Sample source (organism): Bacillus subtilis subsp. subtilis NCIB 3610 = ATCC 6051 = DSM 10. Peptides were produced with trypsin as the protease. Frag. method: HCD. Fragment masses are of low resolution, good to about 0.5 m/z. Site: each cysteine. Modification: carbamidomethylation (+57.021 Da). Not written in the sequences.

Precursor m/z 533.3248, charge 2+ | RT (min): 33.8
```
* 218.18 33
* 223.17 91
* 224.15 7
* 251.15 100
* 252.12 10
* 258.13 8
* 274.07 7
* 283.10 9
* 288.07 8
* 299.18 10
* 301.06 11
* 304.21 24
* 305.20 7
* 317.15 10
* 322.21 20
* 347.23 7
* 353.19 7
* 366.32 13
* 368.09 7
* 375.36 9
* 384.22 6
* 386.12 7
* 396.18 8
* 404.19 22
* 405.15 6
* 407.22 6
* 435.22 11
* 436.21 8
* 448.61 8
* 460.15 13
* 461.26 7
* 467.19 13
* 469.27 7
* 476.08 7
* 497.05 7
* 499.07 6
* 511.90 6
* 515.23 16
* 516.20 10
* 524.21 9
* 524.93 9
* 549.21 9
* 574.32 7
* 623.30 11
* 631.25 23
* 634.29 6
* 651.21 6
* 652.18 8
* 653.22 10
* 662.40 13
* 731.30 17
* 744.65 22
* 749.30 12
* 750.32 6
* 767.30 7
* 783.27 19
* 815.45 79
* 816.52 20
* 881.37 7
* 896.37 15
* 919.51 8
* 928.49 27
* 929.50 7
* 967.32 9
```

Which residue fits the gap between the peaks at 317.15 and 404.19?
Subtraction gives 87.04, which matches the residue mass of serine (S) (87.03).

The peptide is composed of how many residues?
11 residues long.

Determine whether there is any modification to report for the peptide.
None.

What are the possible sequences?
- HLAIGGISVAK (confidence 99%)

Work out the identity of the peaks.
251.15 [b2], 223.17 [a2], 815.45 [y9], 218.18 [y2], 928.49 [y10], 304.21 [b3-H2O], 631.25 [y7], 404.19 [y4], 816.52 [y9 iso1], 322.21 [b3], 731.30 [b8-H2O], 662.40 [b7], 749.30 [b8], 435.22 [b4], 299.18 [y3-H2O], 317.15 [y3], 549.21 [b6], 375.36 [b8^2], 524.21 [precursor-H2O^2], 919.51 [b10], 386.12 [y4-H2O], 574.32 [y6], 929.50 [y10 iso1], 750.32 [b8 iso1], 405.15 [y4 iso1], 407.22 [a4]

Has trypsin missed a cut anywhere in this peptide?
There are none.

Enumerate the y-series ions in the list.
y2, y3, y4, y6, y7, y9 and y10.

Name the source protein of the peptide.
Amicoumacin kinase (amiN, O34640), residues 76 to 86.